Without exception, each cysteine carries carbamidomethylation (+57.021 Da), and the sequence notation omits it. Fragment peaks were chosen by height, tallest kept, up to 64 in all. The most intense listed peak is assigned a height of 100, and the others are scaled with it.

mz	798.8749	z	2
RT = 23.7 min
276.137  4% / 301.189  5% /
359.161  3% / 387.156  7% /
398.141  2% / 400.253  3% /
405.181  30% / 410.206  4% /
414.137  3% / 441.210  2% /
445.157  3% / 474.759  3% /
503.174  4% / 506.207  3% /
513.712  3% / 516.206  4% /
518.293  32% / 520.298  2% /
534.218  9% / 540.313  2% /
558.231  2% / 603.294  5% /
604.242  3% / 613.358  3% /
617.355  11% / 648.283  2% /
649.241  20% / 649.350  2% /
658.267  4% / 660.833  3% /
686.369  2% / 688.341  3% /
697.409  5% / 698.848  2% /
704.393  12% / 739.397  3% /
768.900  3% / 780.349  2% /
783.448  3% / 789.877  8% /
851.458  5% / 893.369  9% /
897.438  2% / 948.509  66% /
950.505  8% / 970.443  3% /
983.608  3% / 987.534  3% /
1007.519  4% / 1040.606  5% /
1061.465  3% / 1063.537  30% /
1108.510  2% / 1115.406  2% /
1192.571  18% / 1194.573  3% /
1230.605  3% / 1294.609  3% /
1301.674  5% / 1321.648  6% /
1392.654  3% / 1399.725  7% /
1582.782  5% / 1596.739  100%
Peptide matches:
1. FGAEEDPFSVLTER (99%)
PTMs: none | Elemental formula: C71H105N17O25 | Theoretical neutral mass: 1595.7468 Da | Precursor error: -7.2 ppm | Explained intensity: 52% | Bonds covered: 10 of 13 | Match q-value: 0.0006 | Measured neutral mass: 1595.735 Da | Cleavage: one end was not made by the enzyme
Explained peaks: b3 276.137, b4 405.181, int. AEED 445.157, y8 2+ 474.759, b5-H2O 516.206, y4 518.293, b5 534.218, y5 617.355, b6 649.241, y6 704.393, p-H2O 2+ 789.877, y7 851.458, b8 893.369, y8 948.509, b10-H2O 1061.465, y9 1063.537, b11 1192.571, y11 1321.648, y12 1392.654

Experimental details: Protein cleavage by trypsin. What were the spectra measured on? timsTOF Pro.